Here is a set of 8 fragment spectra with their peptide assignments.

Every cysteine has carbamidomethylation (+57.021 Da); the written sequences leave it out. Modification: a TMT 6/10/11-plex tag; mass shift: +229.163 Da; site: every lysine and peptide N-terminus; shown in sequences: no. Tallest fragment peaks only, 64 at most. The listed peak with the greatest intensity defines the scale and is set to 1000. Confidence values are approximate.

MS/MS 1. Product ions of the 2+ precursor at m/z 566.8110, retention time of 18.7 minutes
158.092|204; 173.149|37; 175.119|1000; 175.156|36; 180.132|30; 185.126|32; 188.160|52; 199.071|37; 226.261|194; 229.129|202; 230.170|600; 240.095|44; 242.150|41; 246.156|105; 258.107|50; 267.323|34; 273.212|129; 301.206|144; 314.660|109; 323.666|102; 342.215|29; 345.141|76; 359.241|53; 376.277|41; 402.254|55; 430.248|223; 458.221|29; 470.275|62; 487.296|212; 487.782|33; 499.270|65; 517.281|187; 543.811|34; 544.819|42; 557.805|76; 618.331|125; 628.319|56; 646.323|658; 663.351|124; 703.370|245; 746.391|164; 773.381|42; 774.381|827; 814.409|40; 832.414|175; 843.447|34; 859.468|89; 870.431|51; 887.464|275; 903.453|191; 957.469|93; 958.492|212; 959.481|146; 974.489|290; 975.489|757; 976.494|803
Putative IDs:
#1 AESEQLAR, probability 0.99
Precursor error: -1.1 ppm
Share of listed intensity explained: 67%
Taxon: Homo sapiens
Measured neutral mass: 1131.607 Da
Peak assignments: 175.12 -> y(1)+; 246.16 -> y(2)+; 359.24 -> y(3)+; 487.30 -> y(4)+; 703.37 -> y(6)+; 832.41 -> y(7)+; 301.21 -> b(1)+; 430.25 -> b(2)+; 517.28 -> b(3)+; 646.32 -> b(4)+; 774.38 -> b(5)+; 887.46 -> b(6)+; 958.49 -> b(7)+; 158.09 -> y(1)-NH3+; 229.13 -> y(2)-NH3+; 342.22 -> y(3)-NH3+; 470.28 -> y(4)-NH3+; 814.41 -> y(7)-H2O+; 499.27 -> b(3)-H2O+; 628.32 -> b(4)-H2O+; 870.43 -> b(6)-NH3+; 273.21 -> a(1)+; 402.25 -> a(2)+; 618.33 -> a(4)+; 746.39 -> a(5)+; 859.47 -> a(6)+; 557.81 -> p-H2O++; 185.13 -> int. LA; 240.10 -> int. EQ-H2O; 242.15 -> int. QL; 258.11 -> int. EQ; 345.14 -> int. SEQ; 458.22 -> int. SEQL; 230.17 -> cleaved tag

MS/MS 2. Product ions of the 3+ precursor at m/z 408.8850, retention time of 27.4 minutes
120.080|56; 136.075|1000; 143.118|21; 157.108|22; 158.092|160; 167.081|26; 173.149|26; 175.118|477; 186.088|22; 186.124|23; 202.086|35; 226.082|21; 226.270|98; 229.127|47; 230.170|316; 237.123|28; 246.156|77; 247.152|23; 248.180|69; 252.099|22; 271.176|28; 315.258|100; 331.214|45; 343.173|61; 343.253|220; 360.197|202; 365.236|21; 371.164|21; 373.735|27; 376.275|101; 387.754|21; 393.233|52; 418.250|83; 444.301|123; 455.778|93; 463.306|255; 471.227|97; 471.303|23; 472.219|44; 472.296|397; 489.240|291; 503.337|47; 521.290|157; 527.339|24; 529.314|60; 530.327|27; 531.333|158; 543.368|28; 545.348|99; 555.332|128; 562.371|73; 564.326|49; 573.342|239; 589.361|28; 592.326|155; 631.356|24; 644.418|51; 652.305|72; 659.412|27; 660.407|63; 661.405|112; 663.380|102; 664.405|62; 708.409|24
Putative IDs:
#1 LETYENAR, probability 0.99
Precursor error: -1.4 ppm
Share of listed intensity explained: 63%
Taxon: Homo sapiens
Measured neutral mass: 1223.633 Da
Peak assignments: 175.12 -> y(1)+; 246.16 -> y(2)+; 360.20 -> y(3)+; 489.24 -> y(4)+; 652.31 -> y(5)+; 343.25 -> b(1)+; 472.30 -> b(2)+; 573.34 -> b(3)+; 157.11 -> y(1)-H2O+; 158.09 -> y(1)-NH3+; 229.13 -> y(2)-NH3+; 343.17 -> y(3)-NH3+; 471.23 -> y(4)-H2O+; 472.22 -> y(4)-NH3+; 555.33 -> b(3)-H2O+; 315.26 -> a(1)+; 444.30 -> a(2)+; 545.35 -> a(3)+; 186.09 -> int. NA; 136.08 -> immonium Y; 230.17 -> cleaved tag

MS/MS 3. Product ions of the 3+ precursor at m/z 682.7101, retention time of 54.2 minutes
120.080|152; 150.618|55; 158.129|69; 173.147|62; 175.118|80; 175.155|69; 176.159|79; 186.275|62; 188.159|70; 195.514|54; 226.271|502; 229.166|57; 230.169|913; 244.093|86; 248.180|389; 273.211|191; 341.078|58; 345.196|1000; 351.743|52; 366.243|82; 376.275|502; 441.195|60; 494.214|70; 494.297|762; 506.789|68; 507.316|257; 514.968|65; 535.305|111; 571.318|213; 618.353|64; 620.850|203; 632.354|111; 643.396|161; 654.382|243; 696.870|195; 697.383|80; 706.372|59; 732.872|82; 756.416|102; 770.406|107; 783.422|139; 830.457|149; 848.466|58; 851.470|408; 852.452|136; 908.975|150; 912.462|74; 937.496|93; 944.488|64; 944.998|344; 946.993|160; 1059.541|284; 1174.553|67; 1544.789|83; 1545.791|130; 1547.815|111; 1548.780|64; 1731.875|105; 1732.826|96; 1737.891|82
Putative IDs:
#1 DGKLDFEEFMK, probability 0.99
Precursor error: -1.3 ppm
Share of listed intensity explained: 52%
Taxon: Homo sapiens
Measured neutral mass: 2045.108 Da
Peak assignments: 376.28 -> y(1)+; 507.32 -> y(2)+; 654.38 -> y(3)+; 783.42 -> y(4)+; 912.46 -> y(5)+; 1059.54 -> y(6)+; 1174.55 -> y(7)+; 851.47 -> y(10)++; 345.20 -> b(1)+; 494.30 -> b(5)++; 632.35 -> b(7)++; 696.87 -> b(8)++; 770.41 -> b(9)++; 643.40 -> int. GKLD; 120.08 -> immonium F; 230.17 -> cleaved tag

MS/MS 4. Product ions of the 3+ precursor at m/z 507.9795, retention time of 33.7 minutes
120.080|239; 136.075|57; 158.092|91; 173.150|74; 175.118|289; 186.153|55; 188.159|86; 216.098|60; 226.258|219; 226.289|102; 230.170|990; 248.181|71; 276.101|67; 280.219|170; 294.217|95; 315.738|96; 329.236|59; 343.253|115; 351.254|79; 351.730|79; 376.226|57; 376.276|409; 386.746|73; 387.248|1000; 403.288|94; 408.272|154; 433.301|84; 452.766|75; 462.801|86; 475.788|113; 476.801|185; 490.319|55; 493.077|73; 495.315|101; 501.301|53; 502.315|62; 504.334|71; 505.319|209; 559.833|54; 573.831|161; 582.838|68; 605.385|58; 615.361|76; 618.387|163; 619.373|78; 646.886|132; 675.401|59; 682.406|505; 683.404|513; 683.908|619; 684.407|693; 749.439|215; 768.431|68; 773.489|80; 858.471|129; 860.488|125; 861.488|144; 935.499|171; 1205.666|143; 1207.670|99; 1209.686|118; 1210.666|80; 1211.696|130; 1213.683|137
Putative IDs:
#1 KADMLEK, probability 0.98
Precursor error: -2.5 ppm
Share of listed intensity explained: 31%
Taxon: Homo sapiens
Measured neutral mass: 1520.917 Da
Peak assignments: 376.28 -> y(1)+; 505.32 -> y(2)+; 749.44 -> y(4)+; 935.50 -> y(6)+; 294.22 -> b(1)++; 773.49 -> b(3)+; 387.25 -> b(3)++; 452.77 -> b(4)++; 573.83 -> b(6)++; 230.17 -> cleaved tag

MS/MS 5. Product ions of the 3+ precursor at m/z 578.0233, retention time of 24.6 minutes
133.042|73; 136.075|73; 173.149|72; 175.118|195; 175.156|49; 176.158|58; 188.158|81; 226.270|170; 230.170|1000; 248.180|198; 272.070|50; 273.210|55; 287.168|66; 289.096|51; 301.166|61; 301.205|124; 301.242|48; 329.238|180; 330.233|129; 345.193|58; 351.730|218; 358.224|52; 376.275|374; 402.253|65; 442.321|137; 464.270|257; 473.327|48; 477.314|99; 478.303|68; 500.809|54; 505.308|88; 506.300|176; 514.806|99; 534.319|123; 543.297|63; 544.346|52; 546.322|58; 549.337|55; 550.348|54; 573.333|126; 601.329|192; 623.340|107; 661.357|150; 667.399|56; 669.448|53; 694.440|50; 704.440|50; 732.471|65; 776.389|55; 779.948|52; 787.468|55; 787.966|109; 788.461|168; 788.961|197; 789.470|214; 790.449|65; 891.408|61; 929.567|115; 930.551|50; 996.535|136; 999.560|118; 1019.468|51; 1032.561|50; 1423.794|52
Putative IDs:
#1 DTKPQVQTK, probability 0.90
Precursor error: -1.1 ppm
Share of listed intensity explained: 28%
Taxon: Homo sapiens
Measured neutral mass: 1731.048 Da
Peak assignments: 376.28 -> y(1)+; 477.31 -> y(2)+; 704.44 -> y(4)+; 929.57 -> y(6)+; 694.44 -> y(8)++; 345.19 -> b(1)+; 402.25 -> b(3)++; 514.81 -> b(5)++; 506.30 -> b(5)-NH3++; 230.17 -> cleaved tag

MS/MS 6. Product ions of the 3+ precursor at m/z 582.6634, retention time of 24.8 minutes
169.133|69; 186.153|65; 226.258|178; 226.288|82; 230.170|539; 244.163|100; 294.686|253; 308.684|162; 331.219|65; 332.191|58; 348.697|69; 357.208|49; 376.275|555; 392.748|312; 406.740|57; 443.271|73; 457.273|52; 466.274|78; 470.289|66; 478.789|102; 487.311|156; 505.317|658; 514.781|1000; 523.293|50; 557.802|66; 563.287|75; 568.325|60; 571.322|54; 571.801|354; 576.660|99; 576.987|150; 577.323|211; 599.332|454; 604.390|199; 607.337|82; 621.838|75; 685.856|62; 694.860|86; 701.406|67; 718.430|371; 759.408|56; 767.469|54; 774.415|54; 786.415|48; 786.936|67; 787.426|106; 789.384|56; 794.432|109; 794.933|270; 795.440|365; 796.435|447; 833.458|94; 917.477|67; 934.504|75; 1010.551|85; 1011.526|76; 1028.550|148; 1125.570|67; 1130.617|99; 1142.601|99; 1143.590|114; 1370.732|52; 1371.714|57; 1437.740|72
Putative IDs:
#1 TREPVTDNVEK, probability 0.99
Precursor error: -2.4 ppm
Share of listed intensity explained: 64%
Taxon: Homo sapiens
Measured neutral mass: 1744.968 Da
Peak assignments: 376.28 -> y(1)+; 505.32 -> y(2)+; 604.39 -> y(3)+; 718.43 -> y(4)+; 833.46 -> y(5)+; 934.50 -> y(6)+; 1130.62 -> y(8)+; 331.22 -> b(1)+; 487.31 -> b(2)+; 244.16 -> b(2)++; 308.68 -> b(3)++; 357.21 -> b(4)++; 406.74 -> b(5)++; 457.27 -> b(6)++; 1028.55 -> b(7)+; 514.78 -> b(7)++; 1142.60 -> b(8)+; 571.80 -> b(8)++; 1370.73 -> b(10)+; 685.86 -> b(10)++; 701.41 -> y(4)-NH3+; 917.48 -> y(6)-NH3+; 470.29 -> b(2)-NH3+; 599.33 -> b(3)-NH3+; 348.70 -> b(4)-NH3++; 1010.55 -> b(7)-H2O+; 1011.53 -> b(7)-NH3+; 1125.57 -> b(8)-NH3+; 563.29 -> b(8)-NH3++; 576.66 -> p-H2O+++; 576.99 -> p-NH3+++; 230.17 -> cleaved tag; 577.32 -> p-NH3+++ isotope

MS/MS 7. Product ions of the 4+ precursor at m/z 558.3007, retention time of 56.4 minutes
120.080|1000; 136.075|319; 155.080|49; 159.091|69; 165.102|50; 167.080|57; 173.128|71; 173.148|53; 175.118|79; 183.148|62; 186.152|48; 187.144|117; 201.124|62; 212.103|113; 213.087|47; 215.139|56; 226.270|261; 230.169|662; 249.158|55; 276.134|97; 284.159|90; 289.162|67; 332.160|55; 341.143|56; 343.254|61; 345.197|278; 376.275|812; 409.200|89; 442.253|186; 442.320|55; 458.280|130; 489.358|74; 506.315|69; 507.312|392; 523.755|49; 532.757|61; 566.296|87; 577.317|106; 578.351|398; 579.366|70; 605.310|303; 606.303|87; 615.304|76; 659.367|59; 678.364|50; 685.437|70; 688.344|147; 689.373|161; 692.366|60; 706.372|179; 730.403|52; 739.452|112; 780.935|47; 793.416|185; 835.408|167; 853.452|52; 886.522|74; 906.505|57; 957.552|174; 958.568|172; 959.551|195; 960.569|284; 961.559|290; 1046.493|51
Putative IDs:
#1 DPYTEQTISLFQAMK, probability 0.99
Precursor error: -0.9 ppm
Share of listed intensity explained: 58%
Taxon: Homo sapiens
Measured neutral mass: 2229.174 Da
Peak assignments: 376.28 -> y(1)+; 507.31 -> y(2)+; 578.35 -> y(3)+; 345.20 -> b(1)+; 442.25 -> b(2)+; 605.31 -> b(3)+; 706.37 -> b(4)+; 835.41 -> b(5)+; 689.37 -> y(4)-NH3+; 688.34 -> b(4)-H2O+; 1046.49 -> b(7)-H2O+; 577.32 -> a(3)+; 678.36 -> a(4)+; 173.13 -> int. IS-CO; 187.14 -> int. TI-CO; 201.12 -> int. IS; 215.14 -> int. TI; 276.13 -> int. FQ; 120.08 -> immonium F; 136.08 -> immonium Y; 230.17 -> cleaved tag

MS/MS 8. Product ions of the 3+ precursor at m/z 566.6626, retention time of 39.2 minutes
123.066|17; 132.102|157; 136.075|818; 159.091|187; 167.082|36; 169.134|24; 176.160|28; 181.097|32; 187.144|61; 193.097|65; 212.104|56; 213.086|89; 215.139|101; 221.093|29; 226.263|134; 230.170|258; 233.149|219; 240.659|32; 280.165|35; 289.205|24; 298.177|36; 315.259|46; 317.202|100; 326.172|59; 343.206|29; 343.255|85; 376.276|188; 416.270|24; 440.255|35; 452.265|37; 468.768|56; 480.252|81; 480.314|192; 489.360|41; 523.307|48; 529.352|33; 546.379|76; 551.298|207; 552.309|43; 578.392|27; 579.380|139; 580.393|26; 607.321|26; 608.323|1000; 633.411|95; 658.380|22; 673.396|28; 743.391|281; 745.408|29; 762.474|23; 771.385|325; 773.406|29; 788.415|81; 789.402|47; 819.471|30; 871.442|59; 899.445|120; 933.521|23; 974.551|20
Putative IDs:
#1 IHVWNGESGIK, probability 0.99
Precursor error: -0.4 ppm
Share of listed intensity explained: 28%
Taxon: Homo sapiens
Measured neutral mass: 1696.966 Da
Peak assignments: 376.28 -> y(1)+; 489.36 -> y(2)+; 546.38 -> y(3)+; 633.41 -> y(4)+; 819.47 -> y(6)+; 933.52 -> y(7)+; 343.26 -> b(1)+; 480.31 -> b(2)+; 240.66 -> b(2)++; 579.38 -> b(3)+; 440.26 -> b(5)++; 468.77 -> b(6)++; 529.35 -> y(3)-NH3+; 551.30 -> y(8)-H2O++; 315.26 -> a(1)+; 159.09 -> immonium W; 230.17 -> cleaved tag

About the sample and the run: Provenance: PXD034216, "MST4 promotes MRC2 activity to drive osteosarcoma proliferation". Material from Homo sapiens was analysed. The proteins had been digested by trypsin. Note that the data were acquired on Orbitrap Fusion with HCD fragmentation.